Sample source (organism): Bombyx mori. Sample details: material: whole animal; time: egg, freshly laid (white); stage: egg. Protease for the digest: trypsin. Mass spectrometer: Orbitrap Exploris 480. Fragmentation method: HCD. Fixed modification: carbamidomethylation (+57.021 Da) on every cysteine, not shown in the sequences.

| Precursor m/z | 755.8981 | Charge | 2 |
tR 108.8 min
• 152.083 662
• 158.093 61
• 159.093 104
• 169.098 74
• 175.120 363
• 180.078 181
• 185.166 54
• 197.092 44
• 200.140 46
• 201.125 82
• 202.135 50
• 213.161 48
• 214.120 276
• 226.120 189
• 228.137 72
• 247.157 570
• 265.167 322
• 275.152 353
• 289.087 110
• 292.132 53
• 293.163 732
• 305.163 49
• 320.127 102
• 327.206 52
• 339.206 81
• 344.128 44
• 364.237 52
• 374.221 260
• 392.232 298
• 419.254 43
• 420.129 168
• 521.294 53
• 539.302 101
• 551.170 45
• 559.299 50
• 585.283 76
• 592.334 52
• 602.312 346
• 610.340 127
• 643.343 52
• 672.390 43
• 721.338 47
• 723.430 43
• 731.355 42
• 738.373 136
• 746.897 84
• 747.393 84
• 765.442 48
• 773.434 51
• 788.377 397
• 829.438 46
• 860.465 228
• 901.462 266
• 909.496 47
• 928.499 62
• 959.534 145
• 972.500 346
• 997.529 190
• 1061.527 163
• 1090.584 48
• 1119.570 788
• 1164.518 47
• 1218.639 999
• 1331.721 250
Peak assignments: 152.083 -> a1 | 158.093 -> y1-NH3 | 175.120 -> y1 | 180.078 -> b1 | 185.166 -> internal LV-CO | 213.161 -> internal LV | 265.167 -> a2 | 275.152 -> b2-H2O | 293.163 -> b2 | 364.237 -> a3 | 374.221 -> b3-H2O | 392.232 -> b3 | 521.294 -> b4-H2O | 539.302 -> b4 | 585.283 -> y5-NH3 | 592.334 -> b5-H2O | 602.312 -> y5 | 610.340 -> b5 | 723.430 -> b6 | 731.355 -> y6 | 746.897 -> precursor-H2O 2+ | 747.393 -> precursor-NH3 2+ | 788.377 -> y7 | 901.462 -> y8 | 909.496 -> b8 | 972.500 -> y9 | 1119.570 -> y10 | 1218.639 -> y11 | 1331.721 -> y12
Call: [+42.0106]-HLVFAIGEPCIGR 0.85; else something else 0.15
Mass error: +3.6 ppm | Share of listed intensity explained: 67% | Neutral mass: 1509.782 Da